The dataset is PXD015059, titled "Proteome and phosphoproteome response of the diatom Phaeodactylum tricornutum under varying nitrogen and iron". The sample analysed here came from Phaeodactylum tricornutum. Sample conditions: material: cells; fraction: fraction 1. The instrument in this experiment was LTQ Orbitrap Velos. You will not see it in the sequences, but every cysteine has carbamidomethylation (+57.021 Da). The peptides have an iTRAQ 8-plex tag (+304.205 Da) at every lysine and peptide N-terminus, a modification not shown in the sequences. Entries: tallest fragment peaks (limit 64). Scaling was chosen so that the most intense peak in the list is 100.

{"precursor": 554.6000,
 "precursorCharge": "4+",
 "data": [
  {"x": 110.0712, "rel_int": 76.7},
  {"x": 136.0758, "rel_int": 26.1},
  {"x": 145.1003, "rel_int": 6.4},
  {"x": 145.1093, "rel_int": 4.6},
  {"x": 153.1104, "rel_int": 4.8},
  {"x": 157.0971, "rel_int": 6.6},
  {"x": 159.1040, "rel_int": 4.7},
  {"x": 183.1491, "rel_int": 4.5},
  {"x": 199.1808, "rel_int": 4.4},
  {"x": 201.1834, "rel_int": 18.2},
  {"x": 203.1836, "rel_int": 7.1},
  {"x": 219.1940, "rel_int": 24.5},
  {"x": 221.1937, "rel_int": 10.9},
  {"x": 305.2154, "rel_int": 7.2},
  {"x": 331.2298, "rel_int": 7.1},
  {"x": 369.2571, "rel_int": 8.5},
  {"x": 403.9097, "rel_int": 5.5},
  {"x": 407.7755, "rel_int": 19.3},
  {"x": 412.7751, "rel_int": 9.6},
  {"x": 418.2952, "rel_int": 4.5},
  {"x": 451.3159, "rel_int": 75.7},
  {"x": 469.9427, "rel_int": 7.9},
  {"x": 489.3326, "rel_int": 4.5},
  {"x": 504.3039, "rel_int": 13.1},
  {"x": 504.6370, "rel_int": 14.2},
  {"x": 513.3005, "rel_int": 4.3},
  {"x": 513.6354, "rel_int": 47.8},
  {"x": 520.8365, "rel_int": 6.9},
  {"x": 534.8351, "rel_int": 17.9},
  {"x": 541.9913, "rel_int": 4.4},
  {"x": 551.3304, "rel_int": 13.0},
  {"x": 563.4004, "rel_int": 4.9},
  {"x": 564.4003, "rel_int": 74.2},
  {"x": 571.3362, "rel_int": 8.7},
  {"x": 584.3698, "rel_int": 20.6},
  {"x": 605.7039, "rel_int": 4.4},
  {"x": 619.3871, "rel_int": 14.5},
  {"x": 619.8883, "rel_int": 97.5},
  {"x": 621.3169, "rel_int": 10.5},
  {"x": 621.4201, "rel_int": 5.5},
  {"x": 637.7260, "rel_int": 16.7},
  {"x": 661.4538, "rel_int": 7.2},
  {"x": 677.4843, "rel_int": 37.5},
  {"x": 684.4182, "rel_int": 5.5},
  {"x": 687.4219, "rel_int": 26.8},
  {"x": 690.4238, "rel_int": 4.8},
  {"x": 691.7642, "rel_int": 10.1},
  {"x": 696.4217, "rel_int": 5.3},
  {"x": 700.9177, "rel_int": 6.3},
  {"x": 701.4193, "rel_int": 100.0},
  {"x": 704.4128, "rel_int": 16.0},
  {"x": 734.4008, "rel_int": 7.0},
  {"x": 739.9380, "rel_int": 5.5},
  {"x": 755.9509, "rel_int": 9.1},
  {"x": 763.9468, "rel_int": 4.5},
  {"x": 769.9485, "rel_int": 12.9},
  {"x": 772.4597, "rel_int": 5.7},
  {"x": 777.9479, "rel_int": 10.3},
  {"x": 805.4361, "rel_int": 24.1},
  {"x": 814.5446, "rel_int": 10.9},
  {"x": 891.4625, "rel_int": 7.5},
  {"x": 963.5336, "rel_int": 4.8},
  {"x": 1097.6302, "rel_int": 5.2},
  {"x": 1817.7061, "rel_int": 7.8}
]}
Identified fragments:
ion	m/z
b7^2+	701.4193
b6^2+	619.8883
immonium H	110.0712
y1	451.3159
y2	564.4003
b8^3+	513.6354
y3	677.4843
immonium Y	136.0758
b5^2+	584.3698
y4^2+	407.7755
b4^2+	534.8351
b9^3+	551.3304
b8^2+	769.9485
y4	814.5446
b2^2+	412.7751
b1^2+	369.2571
cleaved tag	305.2154
y10^2+	739.9380
y9^2+	696.4217
Top candidate: KSPFVAYHLLK (confidence 99%)
Mods: only the fixed ones | Formula: C85[13C]21H171N24[15N]3O23 | Calculated monoisotopic mass: 2214.3657 Da | Mass error: +2.4 ppm | Explained intensity: 63% | Cleavages seen: 9 of 10 | Neutral mass: 2214.371 Da | Order not shown by the fragments: P3-F4